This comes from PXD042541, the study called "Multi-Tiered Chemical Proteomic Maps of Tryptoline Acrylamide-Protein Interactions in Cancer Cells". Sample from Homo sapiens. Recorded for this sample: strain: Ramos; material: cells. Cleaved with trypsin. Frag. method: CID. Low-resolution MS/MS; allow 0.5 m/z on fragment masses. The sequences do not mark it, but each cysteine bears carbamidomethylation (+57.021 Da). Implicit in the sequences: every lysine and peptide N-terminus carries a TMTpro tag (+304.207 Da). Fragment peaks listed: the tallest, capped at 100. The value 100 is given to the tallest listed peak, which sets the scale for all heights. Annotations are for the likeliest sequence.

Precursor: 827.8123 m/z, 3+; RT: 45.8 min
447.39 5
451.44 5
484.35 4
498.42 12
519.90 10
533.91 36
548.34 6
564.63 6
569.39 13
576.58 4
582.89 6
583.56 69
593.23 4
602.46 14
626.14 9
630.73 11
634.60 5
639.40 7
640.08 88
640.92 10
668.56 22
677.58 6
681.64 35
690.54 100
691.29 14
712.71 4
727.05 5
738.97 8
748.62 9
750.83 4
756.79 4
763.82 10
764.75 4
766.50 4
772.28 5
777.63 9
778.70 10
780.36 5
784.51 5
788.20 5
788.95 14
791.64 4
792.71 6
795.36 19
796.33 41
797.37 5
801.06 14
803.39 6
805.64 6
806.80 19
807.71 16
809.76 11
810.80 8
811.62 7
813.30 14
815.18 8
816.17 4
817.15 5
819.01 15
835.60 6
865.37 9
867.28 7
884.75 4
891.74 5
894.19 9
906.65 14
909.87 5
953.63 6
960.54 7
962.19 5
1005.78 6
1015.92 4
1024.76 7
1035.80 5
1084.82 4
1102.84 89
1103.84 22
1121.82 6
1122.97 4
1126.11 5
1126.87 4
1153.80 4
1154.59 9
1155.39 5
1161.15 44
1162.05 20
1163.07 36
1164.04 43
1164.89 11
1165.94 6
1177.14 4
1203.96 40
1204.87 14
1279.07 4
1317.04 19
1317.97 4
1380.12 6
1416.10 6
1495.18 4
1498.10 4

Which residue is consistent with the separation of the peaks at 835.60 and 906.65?
Gap: 71.05 | Match: alanine (A) | Residue mass: 71.04

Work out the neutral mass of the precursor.
With 1.00728 as the proton mass, (m/z − 1.00728) × 3 = 2480.415 Da.

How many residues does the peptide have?
It has 18 residues.

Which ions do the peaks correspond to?
498.42 is b3^2 | 533.91 is b4^2 | 576.58 is y5 | 583.56 is b5^2 | 602.46 is y12^2 | 640.08 is b6^2 | 677.58 is y6 | 690.54 is b7^2 | 748.62 is y7 | 788.95 is b9^2 | 815.18 is b10-18^2 | 835.60 is y8 | 894.19 is b12-18^2 | 906.65 is y9 | 1005.78 is y10 | 1102.84 is y11 | 1103.84 is y11+i | 1154.59 is b17^2 | 1203.96 is y12 | 1204.87 is y12+i | 1279.07 is b6 | 1317.04 is y13 | 1317.97 is y13+i | 1380.12 is b7 | 1416.10 is y14

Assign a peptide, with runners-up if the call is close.
EKEAVITPVASATQSVSR
Confidence: 0.99

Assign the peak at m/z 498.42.
The peak at m/z 498.42 belongs to b3^2, i.e. the first 3 residues (EKE), charge 2+.

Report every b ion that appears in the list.
b3, b4, b5, b6, b7, b9 and b17.